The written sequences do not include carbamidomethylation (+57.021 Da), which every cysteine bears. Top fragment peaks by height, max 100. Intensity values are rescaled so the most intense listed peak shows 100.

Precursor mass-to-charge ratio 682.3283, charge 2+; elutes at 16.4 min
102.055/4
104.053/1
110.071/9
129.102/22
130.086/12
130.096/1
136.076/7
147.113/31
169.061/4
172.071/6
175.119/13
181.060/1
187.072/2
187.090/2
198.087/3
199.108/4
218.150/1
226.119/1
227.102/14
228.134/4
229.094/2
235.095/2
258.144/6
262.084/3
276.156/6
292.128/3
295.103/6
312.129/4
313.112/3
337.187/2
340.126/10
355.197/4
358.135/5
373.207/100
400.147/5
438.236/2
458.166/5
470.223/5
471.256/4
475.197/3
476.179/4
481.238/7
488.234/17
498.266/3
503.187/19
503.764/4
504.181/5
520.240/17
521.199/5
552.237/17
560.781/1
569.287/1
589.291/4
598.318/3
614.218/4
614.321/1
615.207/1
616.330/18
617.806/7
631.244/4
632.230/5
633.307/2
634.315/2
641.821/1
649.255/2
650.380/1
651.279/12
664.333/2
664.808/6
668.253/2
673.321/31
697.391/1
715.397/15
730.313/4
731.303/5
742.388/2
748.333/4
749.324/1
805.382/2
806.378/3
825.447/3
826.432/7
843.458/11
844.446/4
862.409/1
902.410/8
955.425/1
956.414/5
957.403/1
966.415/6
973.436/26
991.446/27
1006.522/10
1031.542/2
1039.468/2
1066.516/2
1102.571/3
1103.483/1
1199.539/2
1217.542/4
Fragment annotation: {"102.055": "a1", "129.102": "y1-H2O", "130.086": "y1-NH3", "136.076": "immonium Y", "147.113": "y1", "169.061": "b2-H2O", "172.071": "int. GN", "187.072": "b2", "199.108": "int. PE-CO", "227.102": "int. PE", "228.134": "int. QV", "229.094": "int. GGN", "258.144": "y2-H2O", "276.156": "y2", "292.128": "int. YQ", "340.126": "b4-H2O", "355.197": "y3-H2O", "358.135": "b4", "373.207": "y3", "470.223": "y4-H2O", "471.256": "int. QVKD", "488.234": "y4", "503.187": "b5-H2O", "503.764": "y8++", "521.199": "b5", "560.781": "y9++", "589.291": "y10++", "598.318": "y5-H2O", "616.330": "y5", "617.806": "y11++", "631.244": "b6-H2O", "632.230": "b6-NH3", "649.255": "b6", "673.321": "p-H2O++", "697.391": "y6-H2O", "715.397": "y6", "730.313": "b7-H2O", "731.303": "b7-NH3", "748.333": "b7", "825.447": "y7-H2O", "826.432": "y7-NH3", "843.458": "y7", "973.436": "b9-H2O", "991.446": "b9", "1006.522": "y8", "1199.539": "b11-H2O", "1217.542": "b11"}
What it could be:
1) EGGNYQVKDPEK 0.99
Modified residues: none | Matched intensity: 71% | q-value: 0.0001 | Precursor neutral mass: 1362.642 Da | Residues whose order the peaks leave open: none

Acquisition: For digestion, trypsin was used.